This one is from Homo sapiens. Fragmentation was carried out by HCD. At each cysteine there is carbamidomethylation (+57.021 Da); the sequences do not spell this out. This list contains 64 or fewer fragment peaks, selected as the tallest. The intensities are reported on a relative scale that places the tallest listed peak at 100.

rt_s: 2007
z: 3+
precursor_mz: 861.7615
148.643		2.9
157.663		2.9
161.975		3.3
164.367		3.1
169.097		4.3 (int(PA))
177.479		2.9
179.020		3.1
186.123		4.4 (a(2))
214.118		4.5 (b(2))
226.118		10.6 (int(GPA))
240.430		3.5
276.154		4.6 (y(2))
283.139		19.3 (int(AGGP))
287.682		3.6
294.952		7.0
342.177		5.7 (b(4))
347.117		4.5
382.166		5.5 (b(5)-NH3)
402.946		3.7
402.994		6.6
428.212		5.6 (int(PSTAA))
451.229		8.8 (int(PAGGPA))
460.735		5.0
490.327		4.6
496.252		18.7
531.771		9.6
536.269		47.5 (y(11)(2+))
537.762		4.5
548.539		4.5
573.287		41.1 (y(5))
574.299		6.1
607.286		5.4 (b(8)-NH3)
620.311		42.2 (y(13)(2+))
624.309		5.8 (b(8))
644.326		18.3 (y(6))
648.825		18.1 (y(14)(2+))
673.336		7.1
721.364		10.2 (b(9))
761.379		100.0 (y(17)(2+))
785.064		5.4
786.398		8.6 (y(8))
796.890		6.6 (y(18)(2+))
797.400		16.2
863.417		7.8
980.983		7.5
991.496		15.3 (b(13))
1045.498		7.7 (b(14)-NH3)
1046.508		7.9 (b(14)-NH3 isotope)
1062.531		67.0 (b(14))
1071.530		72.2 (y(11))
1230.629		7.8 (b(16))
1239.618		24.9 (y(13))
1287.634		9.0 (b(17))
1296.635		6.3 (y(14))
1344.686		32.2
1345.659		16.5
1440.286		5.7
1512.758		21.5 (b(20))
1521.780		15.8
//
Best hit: NVGAGGPAPAAGAAPAGGPAPSTAAAPAEEK, 0.90
Molecular formula: C110H175N33O39
Precursor mass error: -3.8 ppm
Share of listed intensity explained: 74%
Protein match: Large ribosomal subunit protein P1 (RPLP1, P05386)
Organism: Homo sapiens